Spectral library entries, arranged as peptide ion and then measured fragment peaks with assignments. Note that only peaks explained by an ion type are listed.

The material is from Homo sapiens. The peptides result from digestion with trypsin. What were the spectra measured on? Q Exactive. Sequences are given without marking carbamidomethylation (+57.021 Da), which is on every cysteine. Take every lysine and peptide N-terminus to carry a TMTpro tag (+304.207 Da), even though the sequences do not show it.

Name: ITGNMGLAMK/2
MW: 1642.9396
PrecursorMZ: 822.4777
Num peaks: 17
305.2133 28 intact tag
390.3027 23 a_1
418.2972 83 b_1
451.3188 66 y_1
519.3454 14 b_2
576.3668 10 b_3
582.3598 45 y_2
653.3966 54 y_3
690.4091 38 b_4
766.4779 14 y_4
878.4720 18 b_6
954.5398 20 y_6
991.5542 52 b_7
1062.5934 50 b_8
1125.6027 23 y_8
1193.6252 49 b_9
1226.6527 100 y_9
Estimated probability: 99%

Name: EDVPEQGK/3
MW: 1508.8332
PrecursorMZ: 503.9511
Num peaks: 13
305.2136 9 intact tag
355.1600 16 int PEQ
434.2539 4 b_1
451.3188 24 y_1
508.3408 59 y_2
549.2828 78 b_2
619.3684 23 y_3-NH3
620.3531 12 a_3
636.3985 19 y_3
648.3512 100 b_3
747.4312 6 y_4-H2O
765.4393 5 y_4
874.4467 9 b_5
Estimated probability: 99%

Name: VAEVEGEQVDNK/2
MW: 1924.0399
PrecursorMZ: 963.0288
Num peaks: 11
305.2155 38 intact tag
404.2824 100 b_1
451.3194 40 y_1
475.3183 34 b_2
565.3616 66 y_2
604.3613 67 b_3
680.3910 45 y_3
832.4734 69 b_5
1018.5335 61 b_7
1222.6200 74 y_8
1360.6886 68 b_10
Estimated probability: 99%